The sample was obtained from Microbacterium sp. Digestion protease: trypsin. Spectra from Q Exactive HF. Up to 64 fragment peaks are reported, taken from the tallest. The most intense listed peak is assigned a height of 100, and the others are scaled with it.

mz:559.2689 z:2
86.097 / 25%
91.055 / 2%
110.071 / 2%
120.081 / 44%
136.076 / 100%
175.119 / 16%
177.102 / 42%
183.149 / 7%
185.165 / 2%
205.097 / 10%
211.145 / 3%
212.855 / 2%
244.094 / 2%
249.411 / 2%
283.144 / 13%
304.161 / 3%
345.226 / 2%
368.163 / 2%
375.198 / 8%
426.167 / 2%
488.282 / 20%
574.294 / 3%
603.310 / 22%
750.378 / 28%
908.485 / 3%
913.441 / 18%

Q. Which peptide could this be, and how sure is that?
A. GFYFDLAER, almost certain, 99%

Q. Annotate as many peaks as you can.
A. 86.097 = imm. L/I, 120.081 = imm. F, 136.076 = imm. Y, 175.119 = y1, 177.102 = a2, 205.097 = b2, 304.161 = y2, 368.163 = b3, 375.198 = y3, 426.167 = YFD internal, 488.282 = y4, 603.310 = y5, 750.378 = y6, 913.441 = y7

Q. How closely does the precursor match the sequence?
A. The error is -0.7 ppm, given a calculated m/z of 559.2693.